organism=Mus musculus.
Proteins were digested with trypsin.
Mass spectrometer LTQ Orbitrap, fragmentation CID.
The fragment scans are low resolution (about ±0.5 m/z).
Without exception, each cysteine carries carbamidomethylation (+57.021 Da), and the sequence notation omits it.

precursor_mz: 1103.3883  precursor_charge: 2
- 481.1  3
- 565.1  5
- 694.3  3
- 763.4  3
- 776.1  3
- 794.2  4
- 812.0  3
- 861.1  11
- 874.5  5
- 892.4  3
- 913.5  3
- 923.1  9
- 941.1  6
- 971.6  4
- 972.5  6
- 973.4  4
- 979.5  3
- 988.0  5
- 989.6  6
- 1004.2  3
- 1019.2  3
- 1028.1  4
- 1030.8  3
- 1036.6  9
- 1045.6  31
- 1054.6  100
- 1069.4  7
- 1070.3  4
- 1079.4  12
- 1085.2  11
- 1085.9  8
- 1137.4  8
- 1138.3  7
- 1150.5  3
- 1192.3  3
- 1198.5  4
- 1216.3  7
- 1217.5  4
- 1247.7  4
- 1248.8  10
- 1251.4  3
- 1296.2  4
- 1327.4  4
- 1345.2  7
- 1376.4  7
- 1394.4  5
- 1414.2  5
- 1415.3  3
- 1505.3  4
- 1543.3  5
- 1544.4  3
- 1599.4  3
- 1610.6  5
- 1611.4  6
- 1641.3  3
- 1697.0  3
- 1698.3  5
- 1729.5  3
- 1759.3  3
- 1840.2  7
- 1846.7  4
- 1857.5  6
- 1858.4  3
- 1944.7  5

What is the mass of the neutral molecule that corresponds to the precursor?
2204.762 Da [(m/z − 1.00728) × 2].

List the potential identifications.
MDDFSSEEQFES(+79.97)ESESKD - 0.95

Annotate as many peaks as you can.
481.1 a4, 565.1 y5, 694.3 y6, 763.4 y7-H3PO4, 794.2 b7-H2O, 812.0 b7, 861.1 y7, 923.1 b8-H2O, 941.1 b8, 988.0 b17-H3PO4^2, 1036.6 b17^2, 1054.6 precursor-H3PO4^2, 1069.4 b9, 1070.3 b9 isotope, 1137.4 y9, 1138.3 y9 isotope, 1216.3 b10, 1217.5 b10 isotope, 1296.2 y11-H3PO4, 1327.4 b11-H2O, 1376.4 y11-H2O, 1394.4 y11, 1414.2 b12-H3PO4, 1415.3 b12-H3PO4 isotope, 1505.3 y12-H2O, 1543.3 b13-H3PO4, 1544.4 b13-H3PO4 isotope, 1599.4 y14-H3PO4, 1610.6 y13, 1641.3 b13, 1846.7 b16-H3PO4, 1857.5 b15, 1858.4 b15 isotope, 1944.7 b16

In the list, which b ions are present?
b7, b8, b9, b10, b13, b15, b16 and b17.

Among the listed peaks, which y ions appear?
y5, y6, y7, y9, y11 and y13.